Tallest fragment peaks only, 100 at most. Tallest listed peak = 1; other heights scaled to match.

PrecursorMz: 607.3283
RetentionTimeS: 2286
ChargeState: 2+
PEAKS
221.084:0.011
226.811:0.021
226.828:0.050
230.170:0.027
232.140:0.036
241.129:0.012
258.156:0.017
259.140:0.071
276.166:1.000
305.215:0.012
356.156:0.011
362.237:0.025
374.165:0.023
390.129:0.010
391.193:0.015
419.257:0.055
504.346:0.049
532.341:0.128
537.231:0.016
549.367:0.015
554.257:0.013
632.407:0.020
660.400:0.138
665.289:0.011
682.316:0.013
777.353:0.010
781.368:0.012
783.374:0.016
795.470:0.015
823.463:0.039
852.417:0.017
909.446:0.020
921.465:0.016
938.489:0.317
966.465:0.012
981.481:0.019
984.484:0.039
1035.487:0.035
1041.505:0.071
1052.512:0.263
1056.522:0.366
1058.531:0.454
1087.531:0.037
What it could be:
* (+304.21)-GGIQYDTR (confidence 0.99)
Molecular formula: C46[13C]7H85N13[15N]2O17; Theoretical neutral mass: 1212.6423 Da; Error: -0.2 ppm; Share of listed intensity explained: 56%; Cleavages seen: 6 of 7; Measured neutral mass: 1212.642 Da
Matched peaks:
276.166: y2
938.489: b6
660.400: b4
532.341: b3
259.140: y2-NH3
419.257: b2
504.346: a3
823.463: b5
362.237: b1
374.165: y3-NH3
632.407: a4
852.417: y7
258.156: y2-H2O
921.465: b6-NH3
537.231: y4-NH3
391.193: y3
795.470: a5
682.316: y5
554.257: y4
305.215: cleaved tag
665.289: y5-NH3

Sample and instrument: The proteins were cleaved with trypsin. MS instrument: Orbitrap Fusion Lumos.